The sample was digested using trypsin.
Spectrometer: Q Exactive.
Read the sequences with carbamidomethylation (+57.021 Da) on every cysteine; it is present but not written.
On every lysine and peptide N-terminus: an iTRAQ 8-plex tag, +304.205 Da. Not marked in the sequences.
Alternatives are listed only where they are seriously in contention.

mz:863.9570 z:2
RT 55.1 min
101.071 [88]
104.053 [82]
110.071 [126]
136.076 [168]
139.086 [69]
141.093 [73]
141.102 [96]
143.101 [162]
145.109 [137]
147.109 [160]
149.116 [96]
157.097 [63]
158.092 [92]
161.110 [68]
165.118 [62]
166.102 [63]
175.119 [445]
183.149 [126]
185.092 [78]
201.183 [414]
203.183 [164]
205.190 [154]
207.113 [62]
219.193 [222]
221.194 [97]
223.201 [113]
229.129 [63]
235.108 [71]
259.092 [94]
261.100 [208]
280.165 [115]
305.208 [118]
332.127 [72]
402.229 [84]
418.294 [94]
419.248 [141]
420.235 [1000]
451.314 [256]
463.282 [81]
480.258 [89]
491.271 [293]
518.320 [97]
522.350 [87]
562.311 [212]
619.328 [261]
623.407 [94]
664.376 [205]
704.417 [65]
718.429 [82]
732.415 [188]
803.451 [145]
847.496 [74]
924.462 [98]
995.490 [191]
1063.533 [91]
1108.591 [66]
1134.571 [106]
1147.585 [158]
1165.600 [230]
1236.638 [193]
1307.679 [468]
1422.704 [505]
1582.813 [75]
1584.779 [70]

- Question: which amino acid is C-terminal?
  R = arginine.

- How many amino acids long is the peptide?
  14 amino acid residues.

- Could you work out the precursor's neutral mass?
  From (m/z − 1.00728) × 2 we get 1725.899 Da.

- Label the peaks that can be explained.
  420.235  b1
1307.679  y13
175.119  y1
491.271  b2
619.328  b4
1165.600  y11
562.311  b3
1236.638  y12
995.490  y9
732.415  b5
1147.585  y11-H2O
803.451  b6
305.208  cleaved tag
924.462  y8
158.092  y1-NH3
104.053  M immonium
463.282  a2
1108.591  y10
704.417  a5
229.129  y2-NH3

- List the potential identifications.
  DAAGIAM(ox)EAIAFAR - 0.99

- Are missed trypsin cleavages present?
  None.